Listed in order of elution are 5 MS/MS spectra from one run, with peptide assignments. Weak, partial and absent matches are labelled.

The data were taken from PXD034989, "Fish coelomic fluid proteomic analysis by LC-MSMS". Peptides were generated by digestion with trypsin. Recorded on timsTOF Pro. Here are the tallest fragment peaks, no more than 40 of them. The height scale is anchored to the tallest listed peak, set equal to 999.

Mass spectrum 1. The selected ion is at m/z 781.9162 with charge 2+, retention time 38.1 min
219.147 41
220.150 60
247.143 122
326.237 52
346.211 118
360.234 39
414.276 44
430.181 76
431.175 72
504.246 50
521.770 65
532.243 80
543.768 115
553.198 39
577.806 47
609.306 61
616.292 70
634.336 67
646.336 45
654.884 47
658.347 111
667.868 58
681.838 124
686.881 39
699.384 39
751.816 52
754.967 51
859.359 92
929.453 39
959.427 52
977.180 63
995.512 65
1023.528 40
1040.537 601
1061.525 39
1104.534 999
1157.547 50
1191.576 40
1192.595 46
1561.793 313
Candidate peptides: {"VFVIPM[+15.9949]TTSTSHVK": "90%"}
Labelled peaks: 219.15 [a2] | 247.14 [b2] | 346.21 [b3] | 504.25 [y9^2] | 543.77 [y10-H2O^2] | 609.31 [y11^2] | 658.35 [y6] | 1040.54 [y10-CH4SO] | 1104.53 [y10]

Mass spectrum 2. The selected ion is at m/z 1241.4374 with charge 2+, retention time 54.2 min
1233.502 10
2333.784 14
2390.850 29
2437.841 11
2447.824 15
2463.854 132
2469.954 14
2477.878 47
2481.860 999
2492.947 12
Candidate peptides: {"WGSGM[+15.9949]C[+57.0215]AEFC[+57.0215]SNDSDC[+57.0215]PNDEK": "60%"}
Labelled peaks: 2481.86 [p]

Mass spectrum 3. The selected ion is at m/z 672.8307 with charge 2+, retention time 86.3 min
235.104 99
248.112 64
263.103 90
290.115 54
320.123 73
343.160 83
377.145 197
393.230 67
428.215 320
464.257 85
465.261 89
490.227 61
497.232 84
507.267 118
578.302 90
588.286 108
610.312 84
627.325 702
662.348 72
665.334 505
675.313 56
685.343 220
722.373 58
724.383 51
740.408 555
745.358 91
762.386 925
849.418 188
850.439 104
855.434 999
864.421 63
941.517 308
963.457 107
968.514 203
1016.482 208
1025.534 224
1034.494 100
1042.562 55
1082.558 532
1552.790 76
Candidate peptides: {"DFGGLDIYAAFR": "99%"}
Labelled peaks: 235.10 [a2] | 263.10 [b2] | 320.12 [b3] | 343.16 [internal GGLD] | 377.15 [b4] | 393.23 [y3] | 428.22 [y7^2] | 464.26 [y4] | 490.23 [b5] | 627.33 [y5] | 740.41 [y6] | 855.43 [y7] | 968.51 [y8] | 1025.53 [y9] | 1082.56 [y10]

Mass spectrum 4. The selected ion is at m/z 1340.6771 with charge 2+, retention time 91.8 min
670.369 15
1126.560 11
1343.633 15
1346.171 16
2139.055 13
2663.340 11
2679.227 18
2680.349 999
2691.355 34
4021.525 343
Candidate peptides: {"LSVEIQPTEEVTEYTAAITSETLR": "60%"}
Labelled peaks: 670.37 [b6] | 1126.56 [b10] | 2139.06 [y19] | 2680.35 [p]

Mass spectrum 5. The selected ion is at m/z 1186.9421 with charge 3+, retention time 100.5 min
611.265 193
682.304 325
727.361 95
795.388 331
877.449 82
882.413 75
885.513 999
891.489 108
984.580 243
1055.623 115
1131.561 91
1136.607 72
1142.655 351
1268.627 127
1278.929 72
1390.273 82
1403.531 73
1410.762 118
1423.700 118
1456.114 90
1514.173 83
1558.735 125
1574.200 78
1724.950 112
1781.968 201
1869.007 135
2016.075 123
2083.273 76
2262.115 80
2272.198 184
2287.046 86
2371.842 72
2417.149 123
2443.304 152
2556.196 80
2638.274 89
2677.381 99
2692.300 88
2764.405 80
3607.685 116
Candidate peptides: {"[-17.0265]-QELQEALSSM[+15.9949]GLGSLFSGPDLSGISAVPLQVSSVR": "90%"}
Labelled peaks: 611.27 [b5] | 682.30 [b6] | 795.39 [b7] | 882.41 [b8] | 885.51 [y8] | 891.49 [y18^2] | 984.58 [y9] | 1055.62 [y10] | 1142.66 [y11] | 1724.95 [y17] | 1781.97 [y18] | 1869.01 [y19] | 2016.08 [y20] | 2287.05 [b23-NH3] | 2417.15 [b24] | 2443.30 [y25] | 2677.38 [y27] | 2764.41 [y28]